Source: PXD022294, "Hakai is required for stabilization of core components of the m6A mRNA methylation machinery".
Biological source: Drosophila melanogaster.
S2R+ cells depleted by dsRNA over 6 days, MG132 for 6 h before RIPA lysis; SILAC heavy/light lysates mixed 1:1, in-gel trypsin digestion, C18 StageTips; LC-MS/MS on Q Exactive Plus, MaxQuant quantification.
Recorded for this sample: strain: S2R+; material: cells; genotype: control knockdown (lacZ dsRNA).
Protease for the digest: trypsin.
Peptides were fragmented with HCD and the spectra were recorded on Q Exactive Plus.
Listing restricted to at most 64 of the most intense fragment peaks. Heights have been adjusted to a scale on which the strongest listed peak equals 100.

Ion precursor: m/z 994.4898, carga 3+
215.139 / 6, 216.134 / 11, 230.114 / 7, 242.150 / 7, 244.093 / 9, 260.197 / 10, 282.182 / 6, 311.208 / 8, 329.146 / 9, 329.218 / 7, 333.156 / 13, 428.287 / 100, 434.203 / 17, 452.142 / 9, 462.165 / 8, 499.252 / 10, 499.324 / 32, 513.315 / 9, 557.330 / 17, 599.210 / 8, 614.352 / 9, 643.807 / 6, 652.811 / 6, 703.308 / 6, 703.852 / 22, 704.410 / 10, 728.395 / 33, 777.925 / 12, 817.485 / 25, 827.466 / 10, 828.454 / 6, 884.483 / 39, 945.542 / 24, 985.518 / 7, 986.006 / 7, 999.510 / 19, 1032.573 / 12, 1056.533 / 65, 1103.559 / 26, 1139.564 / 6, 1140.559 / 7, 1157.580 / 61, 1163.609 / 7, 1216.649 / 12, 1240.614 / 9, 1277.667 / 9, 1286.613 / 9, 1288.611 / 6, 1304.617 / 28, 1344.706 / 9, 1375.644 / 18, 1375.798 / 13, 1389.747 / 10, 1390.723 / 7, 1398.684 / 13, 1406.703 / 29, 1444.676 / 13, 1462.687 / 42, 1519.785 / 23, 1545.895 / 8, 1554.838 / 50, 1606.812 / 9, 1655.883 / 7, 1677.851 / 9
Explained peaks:
216.13,b2
242.15,internal LQ
244.09,internal NE
260.20,y2
282.18,internal PAL
311.21,b3-H2O
329.15,internal VND
329.22,b3
428.29,b4
462.17,internal SMNE
499.32,y5
557.33,b5
614.35,y6
643.81,y13-H2O++
652.81,y13++
703.85,b12++
728.40,y7
817.49,b7
827.47,y8
884.48,y9
945.54,b8
999.51,y10
1032.57,b9
1056.53,y11
1139.56,y12-H2O
1140.56,y12-NH3
1157.58,y12
1163.61,b10
1240.61,y13-CH4SO
1277.67,b11
1286.61,y13-H2O
1304.62,y13
1375.64,y14
1398.68,y15-CH4SO
1406.70,b12
1444.68,y15-H2O
1462.69,y15
1519.79,b13
1606.81,b14
1677.85,b15
Peptide matches:
* SKIVEFLQSMNEISAM(ox)TGDGVNDAPALK	0.99
PTMs: oxidation on M16
Calculated monoisotopic mass: 2980.4522 Da
Precursor error: -1.5 ppm
Cleavages seen: 22 of 27
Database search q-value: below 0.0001
From protein: Calcium-transporting ATPase sarcoplasmic/endoplasmic reticulum type (SERCA, P22700)
Position in protein: 685-712
Order not fixed by the main ion series: S1-K2, F6-L7, A24-A26, L27-K28